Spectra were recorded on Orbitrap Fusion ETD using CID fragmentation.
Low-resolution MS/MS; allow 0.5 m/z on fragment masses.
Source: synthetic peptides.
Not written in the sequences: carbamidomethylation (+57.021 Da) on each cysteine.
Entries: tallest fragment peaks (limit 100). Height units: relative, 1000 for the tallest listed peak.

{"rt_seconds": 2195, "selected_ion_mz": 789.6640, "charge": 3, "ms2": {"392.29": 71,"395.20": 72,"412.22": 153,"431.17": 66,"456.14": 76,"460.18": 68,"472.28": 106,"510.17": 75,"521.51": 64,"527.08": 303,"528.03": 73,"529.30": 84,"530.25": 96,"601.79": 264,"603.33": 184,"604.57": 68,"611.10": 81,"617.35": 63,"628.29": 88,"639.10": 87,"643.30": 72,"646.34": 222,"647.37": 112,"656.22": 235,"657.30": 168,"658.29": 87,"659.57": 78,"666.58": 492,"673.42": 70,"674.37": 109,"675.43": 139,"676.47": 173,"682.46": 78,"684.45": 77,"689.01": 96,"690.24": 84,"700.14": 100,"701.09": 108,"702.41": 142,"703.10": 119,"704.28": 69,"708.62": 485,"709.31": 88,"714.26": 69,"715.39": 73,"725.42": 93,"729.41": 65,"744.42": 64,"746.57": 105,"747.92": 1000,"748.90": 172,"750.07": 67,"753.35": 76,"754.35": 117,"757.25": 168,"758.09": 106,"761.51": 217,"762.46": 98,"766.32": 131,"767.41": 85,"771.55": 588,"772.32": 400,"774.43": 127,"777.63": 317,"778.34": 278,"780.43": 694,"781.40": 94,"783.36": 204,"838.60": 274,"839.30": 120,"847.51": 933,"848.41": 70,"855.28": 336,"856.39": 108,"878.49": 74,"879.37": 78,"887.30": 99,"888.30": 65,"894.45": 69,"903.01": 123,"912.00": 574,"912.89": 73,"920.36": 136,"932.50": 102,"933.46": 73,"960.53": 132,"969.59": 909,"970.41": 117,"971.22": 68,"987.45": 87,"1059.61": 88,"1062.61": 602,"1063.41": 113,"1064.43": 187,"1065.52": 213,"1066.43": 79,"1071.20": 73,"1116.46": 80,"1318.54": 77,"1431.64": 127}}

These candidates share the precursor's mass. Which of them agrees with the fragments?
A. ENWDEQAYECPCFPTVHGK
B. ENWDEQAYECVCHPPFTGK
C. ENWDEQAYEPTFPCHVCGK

Pick B, ENWDEQAYECVCHPPFTGK. b and y ions matched to peaks: 10 for A, 13 for B and 9 for C.

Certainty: 0.99
Peak annotations: {"392.29": "y7²⁺", "412.22": "b3-H2O", "472.28": "y8²⁺", "601.79": "y10²⁺", "628.29": "y6-H2O", "646.34": "y6", "647.37": "y6 13C", "656.22": "b5-H2O", "666.58": "y11²⁺", "674.37": "b5", "708.62": "y17³⁺", "747.92": "y12²⁺", "766.32": "y7-NH3", "783.36": "y7 or y13²⁺", "847.51": "y14²⁺", "855.28": "b7-H2O", "856.39": "b7-H2O 13C", "912.00": "y15²⁺", "969.59": "y16²⁺", "1062.61": "y17²⁺"}